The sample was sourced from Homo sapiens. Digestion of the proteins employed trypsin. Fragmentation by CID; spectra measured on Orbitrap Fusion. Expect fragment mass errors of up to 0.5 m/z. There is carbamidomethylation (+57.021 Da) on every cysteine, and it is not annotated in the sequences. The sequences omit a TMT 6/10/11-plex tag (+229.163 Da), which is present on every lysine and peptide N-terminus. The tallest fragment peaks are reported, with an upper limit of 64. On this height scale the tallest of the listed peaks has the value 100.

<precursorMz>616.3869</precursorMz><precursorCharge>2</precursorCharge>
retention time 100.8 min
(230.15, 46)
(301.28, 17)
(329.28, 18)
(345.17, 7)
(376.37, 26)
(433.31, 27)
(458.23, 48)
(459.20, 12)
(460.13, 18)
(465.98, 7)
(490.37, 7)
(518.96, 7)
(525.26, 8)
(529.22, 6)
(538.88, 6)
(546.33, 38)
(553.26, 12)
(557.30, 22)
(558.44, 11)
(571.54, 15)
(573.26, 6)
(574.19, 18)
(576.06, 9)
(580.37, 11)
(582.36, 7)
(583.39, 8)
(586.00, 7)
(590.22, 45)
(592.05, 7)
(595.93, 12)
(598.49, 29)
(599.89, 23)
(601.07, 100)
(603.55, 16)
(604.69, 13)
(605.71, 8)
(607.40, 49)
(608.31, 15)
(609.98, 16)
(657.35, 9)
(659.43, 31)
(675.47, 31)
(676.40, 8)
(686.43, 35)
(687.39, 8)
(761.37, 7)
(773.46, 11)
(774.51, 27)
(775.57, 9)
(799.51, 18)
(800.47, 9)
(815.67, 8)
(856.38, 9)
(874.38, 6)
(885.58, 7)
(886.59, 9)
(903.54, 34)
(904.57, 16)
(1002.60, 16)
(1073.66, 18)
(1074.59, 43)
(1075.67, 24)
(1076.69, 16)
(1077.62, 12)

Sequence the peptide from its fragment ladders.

Neutral mass 1230.759 Da (precursor m/z 616.3869, 2+).

The y series goes from the C-terminus, and its starting value is water plus a proton (19.018):
y1 376.37: +357.35 = K(+229.16)
y2 433.31: +56.94 = G
y3 546.33: +113.02 = L/I
y4 675.47: +129.14 = E
y5 774.51: +99.04 = V
y6 903.54: +129.03 = E
Delta mass, final y ion to intact peptide (MH+): 328.23 = V with the terminal +229.16

b ladder, read from the N-terminal end, beginning with a proton (1.007):
b1 329.28: +328.27 = V with the terminal +229.16
b2 458.23: +128.95 = E
b3 557.30: +99.07 = V
b4 686.43: +129.13 = E
b5 799.51: +113.08 = L/I
b6 856.38: +56.87 = G
End of the b ladder to MH+ - H2O: 357.38 = K(+229.16)

The peptide comes out as VEVEIGK, calculated mass 1230.759 Da. These steps cannot tell L from I.

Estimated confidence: firm, 99%
Fragment assignments: 301.28 a1; 329.28 b1; 376.37 y1; 433.31 y2; 458.23 b2; 459.20 b2 isotope; 546.33 y3; 557.30 b3; 558.44 b3 isotope; 607.40 prec-H2O++; 675.47 y4; 676.40 y4 isotope; 686.43 b4; 687.39 b4 isotope; 774.51 y5; 775.57 y5 isotope; 799.51 b5; 800.47 b5 isotope; 856.38 b6; 885.58 y6-H2O; 903.54 y6; 904.57 y6 isotope